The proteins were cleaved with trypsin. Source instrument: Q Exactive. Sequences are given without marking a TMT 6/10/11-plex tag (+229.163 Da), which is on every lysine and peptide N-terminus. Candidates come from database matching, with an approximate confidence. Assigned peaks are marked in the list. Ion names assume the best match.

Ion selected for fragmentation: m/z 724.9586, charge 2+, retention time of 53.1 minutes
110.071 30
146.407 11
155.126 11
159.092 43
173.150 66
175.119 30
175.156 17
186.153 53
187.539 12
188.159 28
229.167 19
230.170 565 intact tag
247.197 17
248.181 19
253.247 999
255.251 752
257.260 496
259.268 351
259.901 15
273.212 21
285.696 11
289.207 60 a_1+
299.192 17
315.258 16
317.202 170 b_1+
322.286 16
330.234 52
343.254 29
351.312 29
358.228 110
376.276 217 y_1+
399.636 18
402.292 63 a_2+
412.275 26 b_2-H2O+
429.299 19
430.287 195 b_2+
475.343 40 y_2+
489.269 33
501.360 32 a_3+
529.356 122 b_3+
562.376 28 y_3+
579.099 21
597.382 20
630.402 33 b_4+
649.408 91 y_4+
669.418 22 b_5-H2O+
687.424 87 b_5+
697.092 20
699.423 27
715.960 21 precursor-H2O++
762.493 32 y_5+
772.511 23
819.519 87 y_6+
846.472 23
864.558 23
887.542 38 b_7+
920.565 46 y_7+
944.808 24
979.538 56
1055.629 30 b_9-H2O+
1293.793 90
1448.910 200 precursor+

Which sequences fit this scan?
SLVTGISSVK [0.99]

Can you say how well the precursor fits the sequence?
With a calculated m/z of 724.9581, the error comes to +0.7 ppm.

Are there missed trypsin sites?
No site was missed.